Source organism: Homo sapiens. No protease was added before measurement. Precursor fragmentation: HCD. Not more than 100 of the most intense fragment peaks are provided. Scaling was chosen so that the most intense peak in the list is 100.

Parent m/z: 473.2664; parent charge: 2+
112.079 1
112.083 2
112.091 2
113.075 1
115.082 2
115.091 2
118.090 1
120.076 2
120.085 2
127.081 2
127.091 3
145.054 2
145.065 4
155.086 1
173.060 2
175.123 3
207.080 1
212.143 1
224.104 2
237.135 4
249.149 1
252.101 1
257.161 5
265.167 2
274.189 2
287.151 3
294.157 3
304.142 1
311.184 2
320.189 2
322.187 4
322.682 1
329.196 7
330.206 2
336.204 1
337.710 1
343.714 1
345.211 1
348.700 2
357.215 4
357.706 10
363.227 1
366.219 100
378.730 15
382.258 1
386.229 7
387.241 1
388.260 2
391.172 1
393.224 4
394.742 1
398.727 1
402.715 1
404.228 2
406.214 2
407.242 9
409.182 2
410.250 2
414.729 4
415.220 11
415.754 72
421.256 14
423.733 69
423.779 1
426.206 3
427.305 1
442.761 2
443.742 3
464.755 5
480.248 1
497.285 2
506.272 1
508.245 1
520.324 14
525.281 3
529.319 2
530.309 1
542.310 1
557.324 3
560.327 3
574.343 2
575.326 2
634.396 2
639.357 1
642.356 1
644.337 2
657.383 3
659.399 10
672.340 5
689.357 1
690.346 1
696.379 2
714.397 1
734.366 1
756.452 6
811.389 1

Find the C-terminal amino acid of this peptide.
Valine, V.

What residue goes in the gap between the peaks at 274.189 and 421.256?
The gap equals 147.067 and corresponds to phenylalanine (F), which has a residue mass of 147.068.

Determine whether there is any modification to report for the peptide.
No modifications to list.

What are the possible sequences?
DGPRVFRV (confident)

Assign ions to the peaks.
252.101 b3-H2O; 257.161 y2-NH3; 274.189 y2; 311.184 int. GPR; 330.206 y5-NH3^2+; 378.730 y6-NH3^2+; 387.241 y6^2+; 404.228 y3-NH3; 406.214 b7-NH3^2+; 407.242 y7-NH3^2+; 409.182 b4-NH3; 410.250 int. GPRV; 414.729 b7^2+; 415.754 y7^2+; 421.256 y3; 426.206 b4; 464.755 p-NH3^2+; 497.285 a5; 508.245 b5-NH3; 520.324 y4; 525.281 b5; 659.399 y5-NH3; 672.340 b6; 756.452 y6-NH3

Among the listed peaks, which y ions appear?
y2, y3, y4, y6 and y7.

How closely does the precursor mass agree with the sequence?
The calculated m/z equals 473.2669; accordingly, the error equals -1.0 ppm.